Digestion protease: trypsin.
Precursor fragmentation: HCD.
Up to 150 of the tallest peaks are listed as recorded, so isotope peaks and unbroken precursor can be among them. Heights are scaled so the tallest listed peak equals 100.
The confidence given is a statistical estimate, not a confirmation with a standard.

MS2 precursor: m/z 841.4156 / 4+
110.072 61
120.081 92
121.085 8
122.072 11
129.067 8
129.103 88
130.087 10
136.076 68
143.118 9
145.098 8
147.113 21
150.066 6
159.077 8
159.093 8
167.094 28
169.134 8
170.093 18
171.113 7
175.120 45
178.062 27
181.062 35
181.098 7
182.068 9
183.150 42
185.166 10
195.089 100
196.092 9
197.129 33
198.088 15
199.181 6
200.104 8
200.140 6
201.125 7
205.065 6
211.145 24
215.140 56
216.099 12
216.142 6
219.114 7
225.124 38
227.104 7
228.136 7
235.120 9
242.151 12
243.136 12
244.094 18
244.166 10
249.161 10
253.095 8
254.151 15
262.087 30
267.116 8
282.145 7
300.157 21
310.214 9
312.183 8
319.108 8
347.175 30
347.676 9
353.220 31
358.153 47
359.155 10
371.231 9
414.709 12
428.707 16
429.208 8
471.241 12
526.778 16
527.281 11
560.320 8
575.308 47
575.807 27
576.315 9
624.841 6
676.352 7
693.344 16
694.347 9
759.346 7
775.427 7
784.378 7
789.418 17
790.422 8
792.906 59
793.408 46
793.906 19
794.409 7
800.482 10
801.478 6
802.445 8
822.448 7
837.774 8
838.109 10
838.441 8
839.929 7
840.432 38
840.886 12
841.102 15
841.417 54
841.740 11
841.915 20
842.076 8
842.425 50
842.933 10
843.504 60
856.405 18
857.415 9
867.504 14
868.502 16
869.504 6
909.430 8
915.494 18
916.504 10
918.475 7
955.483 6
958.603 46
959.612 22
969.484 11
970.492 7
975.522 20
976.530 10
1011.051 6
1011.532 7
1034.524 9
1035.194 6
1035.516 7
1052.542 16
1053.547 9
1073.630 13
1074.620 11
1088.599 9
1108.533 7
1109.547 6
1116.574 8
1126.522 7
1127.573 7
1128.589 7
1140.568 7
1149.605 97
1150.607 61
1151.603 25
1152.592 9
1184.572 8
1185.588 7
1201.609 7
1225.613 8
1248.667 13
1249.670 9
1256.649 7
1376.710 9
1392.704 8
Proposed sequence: NM(+15.99)GYQNQPEHQAFAQLLQVPHDEAQAIIR
Assignment confidence: good
PTMs: oxidation on M2; Molecular formula: C146H224N44O46S; Calculated mass: 3361.6262 Da; Precursor mass error: +2.1 ppm; Share of listed intensity explained: 31%; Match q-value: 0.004
Annotated peaks:
110.072  imm(H)
120.081  imm(F)
121.085  imm(F) iso1
136.076  imm(Y)
175.120  y1
198.088  b2-CH4SO
262.087  b2
319.108  b3
347.175  QAF internal
526.778  y9++
527.281  y9++ iso1
575.308  y10++
575.807  y10++ iso1
624.841  y11++
837.774  y22+++
838.109  y22+++ iso1
838.441  y22+++ iso2
841.417  precursor++++
915.494  y8
916.504  y8 iso1
918.475  y24+++
1034.524  y27+++
1052.542  y9
1053.547  y9 iso1
1149.605  y10
1150.607  y10 iso1
1151.603  y10 iso2
1248.667  y11
1249.670  y11 iso1
1376.710  y12